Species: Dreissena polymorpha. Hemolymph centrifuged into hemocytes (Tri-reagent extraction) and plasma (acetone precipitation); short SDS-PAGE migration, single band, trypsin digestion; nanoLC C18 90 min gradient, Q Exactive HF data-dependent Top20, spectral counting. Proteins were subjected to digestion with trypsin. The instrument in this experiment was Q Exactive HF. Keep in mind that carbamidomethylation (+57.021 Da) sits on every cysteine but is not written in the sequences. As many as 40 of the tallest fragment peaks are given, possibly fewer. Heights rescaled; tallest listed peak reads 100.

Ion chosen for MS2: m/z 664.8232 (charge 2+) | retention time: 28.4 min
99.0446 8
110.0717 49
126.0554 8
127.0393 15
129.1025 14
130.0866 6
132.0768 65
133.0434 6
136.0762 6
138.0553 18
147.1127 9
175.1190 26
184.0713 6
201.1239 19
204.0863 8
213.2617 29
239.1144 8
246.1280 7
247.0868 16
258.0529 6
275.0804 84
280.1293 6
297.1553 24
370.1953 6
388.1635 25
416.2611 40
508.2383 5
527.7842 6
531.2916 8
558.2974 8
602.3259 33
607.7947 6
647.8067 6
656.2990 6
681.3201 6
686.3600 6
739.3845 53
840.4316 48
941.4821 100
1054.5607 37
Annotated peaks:
175.1190 y1
416.2611 y3
531.2916 y4
602.3259 y5
739.3845 y6
370.1953 y6++
840.4316 y7
941.4821 y8
1054.5607 y9
527.7842 y9++
607.7947 y10++
275.0804 b2
388.1635 b3
258.0529 b2-NH3
247.0868 a2
239.1144 internal TH
110.0717 imm(H)
133.0434 imm(C(cam))
Candidate: NCITTHADQLR, almost certain, 99%
Calculated monoisotopic mass: 1327.6303 Da; Precursor mass error: +1.2 ppm; Matched intensity: 66%; Bonds covered: 9 of 10; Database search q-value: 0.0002; Protein: Uncharacterized protein (DPMN_037661, A0A9D4MBD4); Protein's organism: Dreissena polymorpha; Neutral mass: 1327.632 Da